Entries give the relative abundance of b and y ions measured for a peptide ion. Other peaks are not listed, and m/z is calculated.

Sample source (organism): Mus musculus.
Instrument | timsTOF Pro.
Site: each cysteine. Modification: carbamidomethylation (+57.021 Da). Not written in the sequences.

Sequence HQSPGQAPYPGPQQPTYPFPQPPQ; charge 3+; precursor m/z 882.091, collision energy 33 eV
341.182 97 y3
635.290 92 b6
706.327 45 b7
737.347 26 b14++
810.414 47 y7
917.929 100 b17++
966.443 77 b9
966.455 73 b18++
1039.990 72 b19++

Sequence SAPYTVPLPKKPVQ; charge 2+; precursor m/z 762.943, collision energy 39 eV
343.198 40 y3
419.193 45 b4
471.293 65 y4
520.240 69 b5
599.388 28 y5
619.309 46 b6
696.440 50 y6
716.361 22 b7
809.524 43 y7
829.445 21 b8
906.577 100 y8
1005.646 31 y9

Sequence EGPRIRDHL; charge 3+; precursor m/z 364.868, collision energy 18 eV
327.190 19 y5++
355.209 17 b6++
384.188 15 y3
412.722 48 b7++
453.767 18 y7++
481.252 100 b8++
482.278 30 y8++
540.289 7 y4
553.309 14 b5
653.373 4 y5
824.437 6 b7

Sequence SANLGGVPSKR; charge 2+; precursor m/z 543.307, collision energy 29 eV
443.225 49 b5
487.299 37 y4
500.246 32 b6
599.315 57 b7
643.389 67 y6
700.410 100 y7
813.494 83 y8
927.537 29 y9

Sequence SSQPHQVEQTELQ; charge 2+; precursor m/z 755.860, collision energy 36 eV
389.203 11 y3
490.251 56 y4
537.242 72 b5
618.309 48 y5
665.300 26 b6
747.352 35 y6
764.369 100 b7
893.411 98 b8
1021.470 58 b9

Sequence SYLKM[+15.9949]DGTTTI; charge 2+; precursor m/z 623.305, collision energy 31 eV
364.187 51 b3
492.266 84 y5
492.282 17 b4
607.293 82 y6
639.317 42 b5
754.329 70 y7
754.344 70 b6
811.365 20 b7
882.424 50 y8
912.413 63 b8
995.508 39 y9
1013.461 100 b9